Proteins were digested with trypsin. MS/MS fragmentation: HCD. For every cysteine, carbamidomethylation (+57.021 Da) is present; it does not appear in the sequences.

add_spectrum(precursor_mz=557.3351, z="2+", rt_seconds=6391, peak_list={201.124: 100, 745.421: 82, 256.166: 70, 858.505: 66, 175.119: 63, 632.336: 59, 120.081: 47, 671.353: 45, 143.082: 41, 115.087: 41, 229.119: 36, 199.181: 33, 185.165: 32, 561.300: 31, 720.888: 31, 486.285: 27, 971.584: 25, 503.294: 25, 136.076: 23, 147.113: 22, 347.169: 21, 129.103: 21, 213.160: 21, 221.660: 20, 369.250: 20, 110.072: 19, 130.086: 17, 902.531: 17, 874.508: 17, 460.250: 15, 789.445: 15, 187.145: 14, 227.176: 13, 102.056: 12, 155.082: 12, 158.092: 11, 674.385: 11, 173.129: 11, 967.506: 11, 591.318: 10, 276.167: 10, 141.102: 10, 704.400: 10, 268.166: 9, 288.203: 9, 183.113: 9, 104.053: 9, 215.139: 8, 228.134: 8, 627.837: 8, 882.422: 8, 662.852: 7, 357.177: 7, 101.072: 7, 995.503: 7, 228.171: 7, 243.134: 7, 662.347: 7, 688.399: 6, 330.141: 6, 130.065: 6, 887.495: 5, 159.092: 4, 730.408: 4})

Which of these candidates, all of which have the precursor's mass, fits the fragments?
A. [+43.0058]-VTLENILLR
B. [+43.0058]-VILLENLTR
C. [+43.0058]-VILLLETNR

The answer is B.

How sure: 99%
Assignments:
- y1 +R, 175.119
- y2 +T, 276.167
- y4 +NL, 503.294
- y5 +E, 632.336
- y6 +L, 745.421
- y7 +L, 858.505
- y8 +I, 971.584
- b1 +[+43.0058]-V, 143.082
- b2 +I, 256.166
- b3 +L, 369.250
- y1-NH3, 158.092
- a1, 115.087
- a2, 228.171
- LEN internal, 357.177
- immonium E, 102.056